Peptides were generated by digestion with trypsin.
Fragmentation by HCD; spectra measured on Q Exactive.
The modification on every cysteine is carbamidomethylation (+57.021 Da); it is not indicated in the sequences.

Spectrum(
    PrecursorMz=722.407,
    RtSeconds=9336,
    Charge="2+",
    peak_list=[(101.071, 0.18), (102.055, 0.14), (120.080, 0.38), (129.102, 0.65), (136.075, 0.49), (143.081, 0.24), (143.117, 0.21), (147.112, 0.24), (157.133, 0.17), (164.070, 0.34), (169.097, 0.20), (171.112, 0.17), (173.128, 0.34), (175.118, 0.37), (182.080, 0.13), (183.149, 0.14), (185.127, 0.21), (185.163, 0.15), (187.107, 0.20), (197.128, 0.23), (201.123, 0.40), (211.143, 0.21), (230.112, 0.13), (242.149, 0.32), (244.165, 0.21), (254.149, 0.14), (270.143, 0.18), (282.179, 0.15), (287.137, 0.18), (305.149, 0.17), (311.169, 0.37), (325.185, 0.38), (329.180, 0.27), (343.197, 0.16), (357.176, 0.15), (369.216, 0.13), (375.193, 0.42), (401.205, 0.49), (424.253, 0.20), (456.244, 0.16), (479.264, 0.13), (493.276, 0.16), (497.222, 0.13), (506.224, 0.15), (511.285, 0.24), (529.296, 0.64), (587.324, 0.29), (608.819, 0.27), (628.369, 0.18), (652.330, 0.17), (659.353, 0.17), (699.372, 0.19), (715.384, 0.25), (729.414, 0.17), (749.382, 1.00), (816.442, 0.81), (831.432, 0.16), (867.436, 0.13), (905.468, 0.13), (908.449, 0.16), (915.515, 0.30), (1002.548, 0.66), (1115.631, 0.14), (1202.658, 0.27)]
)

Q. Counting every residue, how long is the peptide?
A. It has 15 residues.

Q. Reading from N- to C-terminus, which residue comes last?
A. That is aspartate (D).

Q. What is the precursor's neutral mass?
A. The value is 1442.799 Da, the product of (m/z − 1.00728) and 2.

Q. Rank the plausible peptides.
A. AAVSLSVSTVKPLGD [0.99]

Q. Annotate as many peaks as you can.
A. 143.081 b2; 242.149 b3; 311.169 b4-H2O; 329.180 b4; 401.205 y4; 424.253 b5-H2O; 511.285 b6-H2O; 529.296 b6; 628.369 b7; 729.414 y7; 816.442 b9; 915.515 b10; 1002.548 y10; 1115.631 y11; 1202.658 y12

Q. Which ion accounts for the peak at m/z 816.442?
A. The ion at m/z 816.442 is b9, corresponding to the first 9 residues (AAVSLSVST), charge 1+.

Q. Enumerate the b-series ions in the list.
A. b2, b3, b4, b6, b7, b9 and b10.